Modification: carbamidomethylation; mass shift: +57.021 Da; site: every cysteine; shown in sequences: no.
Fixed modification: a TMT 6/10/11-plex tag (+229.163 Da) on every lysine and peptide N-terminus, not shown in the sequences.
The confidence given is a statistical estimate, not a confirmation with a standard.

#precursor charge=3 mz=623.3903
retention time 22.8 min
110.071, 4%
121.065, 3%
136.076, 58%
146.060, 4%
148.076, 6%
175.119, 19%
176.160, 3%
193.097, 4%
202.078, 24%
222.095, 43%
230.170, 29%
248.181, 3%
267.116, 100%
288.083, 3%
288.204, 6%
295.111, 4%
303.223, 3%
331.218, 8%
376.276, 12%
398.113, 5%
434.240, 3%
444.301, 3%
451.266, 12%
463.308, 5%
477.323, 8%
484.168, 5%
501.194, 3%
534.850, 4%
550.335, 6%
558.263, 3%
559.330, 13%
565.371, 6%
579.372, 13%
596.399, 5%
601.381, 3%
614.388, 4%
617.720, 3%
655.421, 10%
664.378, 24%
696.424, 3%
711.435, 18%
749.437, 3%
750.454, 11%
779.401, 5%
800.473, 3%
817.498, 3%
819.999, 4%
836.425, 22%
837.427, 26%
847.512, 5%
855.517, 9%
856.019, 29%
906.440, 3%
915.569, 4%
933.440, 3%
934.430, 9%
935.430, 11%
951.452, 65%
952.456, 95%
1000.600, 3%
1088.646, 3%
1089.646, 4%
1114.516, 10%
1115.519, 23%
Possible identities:
1. TIDAGLKPHTK [highly likely, 90%]
Chemical formula: C76[13C]12H149N18[15N]3O22 | Theoretical neutral mass: 1867.1500 Da | Matched intensity: 16% | Cleavages seen: 8 of 10 | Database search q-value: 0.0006
Explained peaks: 110.071 is immonium H, 230.170 is tag ion, 303.223 is a1, 331.218 is b1, 376.276 is y1, 444.301 is b2, 477.323 is y2, 534.850 is y5 2+, 559.330 is b3, 579.372 is b7 2+, 614.388 is y3, 617.720 is precursor-NH3 3+, 655.421 is y8 2+, 696.424 is b9 2+, 711.435 is y4, 800.473 is b6

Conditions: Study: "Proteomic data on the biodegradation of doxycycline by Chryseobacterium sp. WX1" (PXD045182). The sample originates from Chryseobacterium sp. P567. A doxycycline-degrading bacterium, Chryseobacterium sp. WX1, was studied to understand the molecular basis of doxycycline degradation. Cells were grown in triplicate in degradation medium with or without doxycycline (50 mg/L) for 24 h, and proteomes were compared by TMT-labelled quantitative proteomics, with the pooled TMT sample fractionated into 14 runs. Cells lysed in 8 M urea/1% SDS with sonication, BCA quantified, reduced, alkylated, digested; peptides TMT-labelled, pooled, fractionated by high-pH C18 UPLC; fractions analysed on Orbitrap Exploris 480. Recorded for this sample: strain: WX1; material: cells; time: 24 h; medium: doxycycline degradation medium. For digestion, trypsin was used. Acquisition: HCD on Orbitrap Exploris 480.